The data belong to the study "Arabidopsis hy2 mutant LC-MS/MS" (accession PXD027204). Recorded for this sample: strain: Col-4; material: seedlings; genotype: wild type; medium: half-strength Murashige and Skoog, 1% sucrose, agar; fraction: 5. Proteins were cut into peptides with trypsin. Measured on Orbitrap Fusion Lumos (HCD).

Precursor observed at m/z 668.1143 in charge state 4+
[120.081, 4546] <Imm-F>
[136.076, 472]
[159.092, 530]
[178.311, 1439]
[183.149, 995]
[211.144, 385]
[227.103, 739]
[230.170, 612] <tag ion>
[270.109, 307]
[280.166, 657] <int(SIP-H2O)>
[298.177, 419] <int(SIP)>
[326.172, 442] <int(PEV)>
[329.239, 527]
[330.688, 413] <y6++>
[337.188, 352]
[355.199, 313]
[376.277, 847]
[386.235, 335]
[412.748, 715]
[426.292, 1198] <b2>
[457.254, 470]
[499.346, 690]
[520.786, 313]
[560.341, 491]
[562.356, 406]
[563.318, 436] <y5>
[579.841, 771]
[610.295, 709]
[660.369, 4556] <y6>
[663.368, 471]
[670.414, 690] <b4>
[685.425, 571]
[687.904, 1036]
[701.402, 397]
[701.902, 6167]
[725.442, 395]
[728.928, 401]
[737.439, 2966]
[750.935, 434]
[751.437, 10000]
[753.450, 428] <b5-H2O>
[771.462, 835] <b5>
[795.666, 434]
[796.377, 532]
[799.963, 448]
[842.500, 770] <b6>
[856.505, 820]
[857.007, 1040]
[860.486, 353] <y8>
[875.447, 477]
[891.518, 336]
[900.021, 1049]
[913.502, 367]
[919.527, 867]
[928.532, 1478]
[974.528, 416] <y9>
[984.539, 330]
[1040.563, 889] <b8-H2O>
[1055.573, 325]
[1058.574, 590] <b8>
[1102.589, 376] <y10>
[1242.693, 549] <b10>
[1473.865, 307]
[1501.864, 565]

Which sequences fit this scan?
[TMT6plex]-PVPFTAESLAPEVQNSIPSSLTR
Match probability: 0.99

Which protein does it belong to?
Glycine dehydrogenase (decarboxylating) 1, mitochondrial (GLDP1, Q94B78), residues 513 to 535 (not unique: other genes encoding it, 2).

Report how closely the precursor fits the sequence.
The theoretical m/z is 668.1141, which gives an error of +0.2 ppm.